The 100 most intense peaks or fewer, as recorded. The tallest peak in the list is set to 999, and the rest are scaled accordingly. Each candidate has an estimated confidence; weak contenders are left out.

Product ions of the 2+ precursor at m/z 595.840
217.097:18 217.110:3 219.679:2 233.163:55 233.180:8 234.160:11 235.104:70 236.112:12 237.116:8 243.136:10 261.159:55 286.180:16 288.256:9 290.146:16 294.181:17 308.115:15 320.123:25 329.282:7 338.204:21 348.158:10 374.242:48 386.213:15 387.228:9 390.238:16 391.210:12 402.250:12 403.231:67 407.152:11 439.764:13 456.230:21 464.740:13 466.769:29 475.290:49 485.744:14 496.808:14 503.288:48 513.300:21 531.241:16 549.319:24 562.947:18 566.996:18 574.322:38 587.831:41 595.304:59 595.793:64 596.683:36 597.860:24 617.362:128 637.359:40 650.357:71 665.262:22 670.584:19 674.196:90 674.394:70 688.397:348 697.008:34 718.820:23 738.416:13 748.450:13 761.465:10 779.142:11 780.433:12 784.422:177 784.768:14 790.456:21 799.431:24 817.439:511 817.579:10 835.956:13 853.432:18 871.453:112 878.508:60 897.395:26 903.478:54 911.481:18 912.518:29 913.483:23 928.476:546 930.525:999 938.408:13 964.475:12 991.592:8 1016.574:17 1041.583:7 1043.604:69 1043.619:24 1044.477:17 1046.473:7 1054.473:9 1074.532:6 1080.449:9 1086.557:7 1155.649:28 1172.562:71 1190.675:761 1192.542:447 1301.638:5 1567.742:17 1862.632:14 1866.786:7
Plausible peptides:
1. FLLEAK(+86.04)DLR	probable, 90%
PTMs: hydroxyisobutyrylation on K6
Formula: C55H91N13O16
Calculated mass: 1189.6707 Da
Bond coverage: 8 of 8
Protein match: Amino acid transporter heavy chain SLC3A1 (Slc3a1, Q91WV7)
Labelled peaks: 930.53 y7+ | 1190.68 parent+ | 817.44 y6+ | 688.40 y5+ | 617.36 y4+ | 1043.60 y8+ | 403.23 y3+ | 233.16 a2+ | 261.16 b2+ | 903.48 b7+ | 475.29 a4+ | 374.24 b3+ | 503.29 b4+ | 574.32 b5+ | 912.52 y7-H2O+ | 799.43 y6-H2O+ | 513.30 y8-H2O++ | 1016.57 b8+ | 386.21 b6-NH3++

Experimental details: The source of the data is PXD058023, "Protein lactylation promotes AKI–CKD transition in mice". This one is from Mus musculus. The sample: material: kidney. The digest was prepared with trypsin. The mass spectrometer was timsTOF Pro. Multiply charged fragments may be listed at their singly charged m/z, since the data were charge-deconvoluted.